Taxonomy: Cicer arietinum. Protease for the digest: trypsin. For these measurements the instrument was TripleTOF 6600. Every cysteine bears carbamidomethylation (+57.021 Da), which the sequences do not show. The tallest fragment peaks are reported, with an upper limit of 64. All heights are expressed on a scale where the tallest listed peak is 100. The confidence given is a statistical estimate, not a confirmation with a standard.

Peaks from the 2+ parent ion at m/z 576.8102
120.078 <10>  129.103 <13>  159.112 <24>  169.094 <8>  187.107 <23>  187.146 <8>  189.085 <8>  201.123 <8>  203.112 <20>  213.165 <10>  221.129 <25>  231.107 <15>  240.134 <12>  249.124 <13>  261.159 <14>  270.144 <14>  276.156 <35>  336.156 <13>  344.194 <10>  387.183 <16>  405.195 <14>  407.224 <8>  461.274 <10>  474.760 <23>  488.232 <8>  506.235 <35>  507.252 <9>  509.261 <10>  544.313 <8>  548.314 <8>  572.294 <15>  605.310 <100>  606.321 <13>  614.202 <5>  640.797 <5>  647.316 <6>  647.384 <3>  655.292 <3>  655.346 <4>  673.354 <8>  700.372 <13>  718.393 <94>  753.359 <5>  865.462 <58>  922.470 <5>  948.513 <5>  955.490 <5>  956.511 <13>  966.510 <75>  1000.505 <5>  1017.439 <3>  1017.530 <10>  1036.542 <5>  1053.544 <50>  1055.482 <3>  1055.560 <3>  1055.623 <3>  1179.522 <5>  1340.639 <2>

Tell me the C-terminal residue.
Lysine (K)

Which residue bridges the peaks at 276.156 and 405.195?
The gap comes to 129.039. The residue that fits is glutamate (E), residue mass 129.043.

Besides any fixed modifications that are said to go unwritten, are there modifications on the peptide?
No, nothing to report.

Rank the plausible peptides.
1. VSTFIVTEEK (confidence 99%)

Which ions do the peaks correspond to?
276.156 y2, 405.195 y3, 605.310 y5, 718.393 y6, 865.462 y7, 966.510 y8, 1053.544 y9, 187.107 b2, 548.314 b5, 129.103 y1-H2O, 387.183 y3-H2O, 488.232 y4-H2O, 948.513 y8-H2O, 474.760 y8-H2O 2+, 169.094 b2-H2O, 270.144 b3-H2O, 159.112 a2, 189.085 ST internal, 201.123 VT internal, 221.129 TF-CO internal, 249.124 TF internal, 261.159 FI internal, 336.156 STF internal, 461.274 TFIV internal, 120.078 immonium F

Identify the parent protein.
Plasma membrane intrinsic polypeptide (LOC101488235, Q9SMK5), residues 127 to 136.